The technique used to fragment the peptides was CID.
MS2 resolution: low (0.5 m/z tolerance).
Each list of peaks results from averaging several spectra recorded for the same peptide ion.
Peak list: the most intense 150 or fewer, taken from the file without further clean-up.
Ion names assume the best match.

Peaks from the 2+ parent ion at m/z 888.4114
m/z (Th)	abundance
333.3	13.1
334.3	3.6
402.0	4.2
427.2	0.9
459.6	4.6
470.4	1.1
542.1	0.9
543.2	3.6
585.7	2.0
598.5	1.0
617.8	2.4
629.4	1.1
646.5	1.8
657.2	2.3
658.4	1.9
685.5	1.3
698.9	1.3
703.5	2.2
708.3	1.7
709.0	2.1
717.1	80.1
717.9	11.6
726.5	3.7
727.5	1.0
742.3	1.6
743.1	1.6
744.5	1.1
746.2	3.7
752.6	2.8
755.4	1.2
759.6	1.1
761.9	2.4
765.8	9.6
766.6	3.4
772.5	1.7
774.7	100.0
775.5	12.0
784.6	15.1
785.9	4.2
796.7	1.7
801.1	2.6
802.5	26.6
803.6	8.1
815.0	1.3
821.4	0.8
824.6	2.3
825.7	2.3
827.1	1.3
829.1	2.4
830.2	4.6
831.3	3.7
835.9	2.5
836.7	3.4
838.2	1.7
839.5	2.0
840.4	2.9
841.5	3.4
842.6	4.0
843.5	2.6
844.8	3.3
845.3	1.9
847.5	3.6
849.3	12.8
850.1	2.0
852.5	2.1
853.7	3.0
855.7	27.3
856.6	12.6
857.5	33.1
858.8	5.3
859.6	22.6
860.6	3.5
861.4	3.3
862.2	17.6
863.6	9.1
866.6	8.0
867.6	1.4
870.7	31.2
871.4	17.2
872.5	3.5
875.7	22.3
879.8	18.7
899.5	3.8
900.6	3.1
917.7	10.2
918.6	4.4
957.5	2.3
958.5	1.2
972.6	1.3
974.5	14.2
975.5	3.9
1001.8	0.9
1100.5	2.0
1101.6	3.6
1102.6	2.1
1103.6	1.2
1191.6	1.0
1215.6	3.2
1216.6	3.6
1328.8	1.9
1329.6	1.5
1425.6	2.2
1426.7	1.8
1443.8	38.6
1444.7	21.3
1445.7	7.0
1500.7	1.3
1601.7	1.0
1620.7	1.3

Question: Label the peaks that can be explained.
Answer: 333.3 -> y3, 459.6 -> y8^2, 543.2 -> b5, 703.5 -> y6, 717.1 -> y13^2, 726.5 -> b7-H2O, 774.7 -> y14^2, 784.6 -> y7-H2O, 802.5 -> y7, 803.6 -> y7 iso1, 841.5 -> b8-H2O, 859.6 -> b8, 860.6 -> b8 iso1, 879.8 -> precursor-H2O^2, 899.5 -> y8-H2O, 917.7 -> y8, 918.6 -> y8 iso1, 957.5 -> b9-NH3, 958.5 -> b9-NH3 iso1, 974.5 -> b9, 975.5 -> b9 iso1, 1101.6 -> y10-H2O, 1215.6 -> y11-H2O, 1216.6 -> y11-NH3, 1443.8 -> b13, 1444.7 -> b13 iso1

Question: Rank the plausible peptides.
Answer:
* IDDAQNSDDVRVDGTR (confidence 99%)

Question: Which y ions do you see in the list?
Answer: y3, y6, y7, y8, y13 and y14.

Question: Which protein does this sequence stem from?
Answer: Chromodomain helicase hrp1 (hrp1, Q9US25), residues 87 to 102.